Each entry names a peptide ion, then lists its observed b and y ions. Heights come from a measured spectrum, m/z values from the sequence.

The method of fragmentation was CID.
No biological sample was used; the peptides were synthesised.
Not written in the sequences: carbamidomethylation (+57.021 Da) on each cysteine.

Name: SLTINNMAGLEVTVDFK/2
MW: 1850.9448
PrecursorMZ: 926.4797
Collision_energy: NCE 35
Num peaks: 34
294.181 12 y2
302.171 3 b3
409.208 30 y3
415.255 6 b4
504.274 6 y9++
508.277 11 y4
529.298 10 b5
605.313 7 y11++
609.324 56 y5
643.341 15 b6
662.334 6 y12++
708.393 38 y6
719.356 7 y13++
774.381 22 b7
775.898 21 y14++
826.422 56 y15++
837.435 65 y7
845.419 13 b8
902.440 13 b9
950.519 14 y8
1007.541 100 y9
1015.524 12 b10
1078.578 82 y10
1144.567 20 b11
1209.618 28 y11
1243.635 20 b12
1323.661 29 y12
1344.683 4 b13
1437.704 39 y13
1443.751 9 b14
1550.788 9 y14
1558.778 12 b15
1651.836 2 y15
1705.847 6 b16

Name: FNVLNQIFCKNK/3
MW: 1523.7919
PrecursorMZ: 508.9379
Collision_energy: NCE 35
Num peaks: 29
147.113 1 y1
195.129 1 y3++
261.156 1 y2
262.119 31 b2
275.144 1 y4++
348.679 4 y5++
361.187 10 b3
389.251 1 y3
405.221 2 y6++
469.250 3 y7++
474.271 3 b4
526.271 69 y8++
549.281 2 y4
582.813 60 y9++
588.314 1 b5
632.348 100 y10++
632.829 83 b10++
689.369 27 y11++
689.850 26 b11++
696.350 5 y5
716.373 1 b6
809.434 1 y6
829.457 1 b7
937.492 1 y7
976.525 1 b8
1051.535 1 y8
1136.556 1 b9
1164.619 1 y9
1264.651 1 b10

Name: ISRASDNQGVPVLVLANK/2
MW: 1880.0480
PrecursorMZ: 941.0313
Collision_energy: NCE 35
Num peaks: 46
261.156 1 y2
332.193 4 y3
357.224 2 b3
428.262 2 b4
445.277 13 y4
465.225 1 b9++
505.324 1 y10++
514.760 1 b10++
515.294 1 b5
544.345 7 y5
563.286 2 b11++
569.353 1 y11++
612.820 4 b12++
626.375 1 y12++
630.321 42 b6
657.429 11 y6
669.362 10 b13++
683.888 1 y13++
718.896 7 b14++
727.404 2 y14++
744.363 3 b7
756.498 3 y7
775.438 6 b15++
810.957 5 b16++
840.973 7 y16++
853.551 60 y8
867.979 4 b17++
872.422 8 b8
884.489 5 y17++
929.444 12 b9
952.619 2 y9
1009.640 12 y10
1028.512 100 b10
1125.565 2 b11
1137.699 3 y11
1224.633 23 b12
1251.742 38 y12
1337.717 27 b13
1366.769 2 y13
1436.786 38 b14
1453.801 2 y14
1524.838 3 y15
1549.870 24 b15
1620.907 19 b16
1734.950 4 b17
1767.971 1 y17

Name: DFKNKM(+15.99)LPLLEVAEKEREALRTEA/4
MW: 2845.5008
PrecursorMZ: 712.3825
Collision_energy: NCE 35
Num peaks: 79
219.098 1 y2
253.124 1 b4++
263.103 2 b2
295.169 1 y5++
298.490 1 b7+++
315.842 1 y8+++
317.171 1 b5++
320.145 1 y3
368.535 1 b9+++
391.198 3 b3
395.209 1 y7++
401.554 2 y10+++
406.230 2 b10+++
444.569 2 y11+++
447.231 4 b7++
449.244 1 b11+++
468.248 3 y12+++
473.259 7 y8++
476.246 2 y4
482.267 5 b12+++
495.758 4 b8++
501.270 9 y13+++
505.241 3 b4
537.781 6 y9++
544.285 7 y14+++
552.299 9 b9++
581.979 6 y15+++
589.330 3 y5
591.659 3 b15+++
601.828 15 y10++
608.842 9 b10++
619.674 6 y16+++
633.336 8 b5
634.673 5 b16+++
652.025 17 y17+++
660.367 11 y6
666.349 22 y11++
673.363 10 b11++
686.707 8 b17+++
701.868 24 y12++
722.897 3 b12++
738.731 5 y19+++
751.402 60 y13++
753.400 5 b19+++
758.416 3 b13++
780.371 4 b6
781.430 8 y20+++
789.410 5 y7
791.095 2 b20+++
815.923 100 y14++
819.444 32 y21+++
822.937 4 b14++
843.128 5 b21+++
872.465 92 y15++
886.984 3 b15++
893.455 13 b7
919.825 4 b23+++
929.007 28 y16++
945.511 5 y8
951.506 4 b16++
977.534 81 y17++
990.508 2 b8
1029.556 1 b17++
1034.076 4 y18++
1074.554 1 y9
1103.592 2 b9
1107.594 4 y19++
1129.596 1 b19++
1171.641 1 y20++
1202.649 1 y10
1216.676 1 b10
1228.662 1 y21++
1264.189 1 b21++
1314.713 1 b22++
1331.691 1 y11
1345.718 1 b11
1402.729 1 y12
1444.787 1 b12
1644.867 1 b14

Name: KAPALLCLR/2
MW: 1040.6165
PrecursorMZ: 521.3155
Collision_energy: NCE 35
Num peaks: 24
175.119 1 y1
200.139 7 b2
241.160 1 b5++
281.163 1 y4++
288.203 1 y2
297.192 1 b3
297.702 1 b6++
337.705 1 y5++
368.229 1 b4
373.223 1 y6++
377.718 1 b7++
421.749 100 y7++
434.260 1 b8++
448.234 8 y3
457.268 31 y8++
481.313 3 b5
561.318 15 y4
594.397 2 b6
674.402 15 y5
745.439 9 y6
754.428 1 b7
842.492 79 y7
867.512 1 b8
913.529 25 y8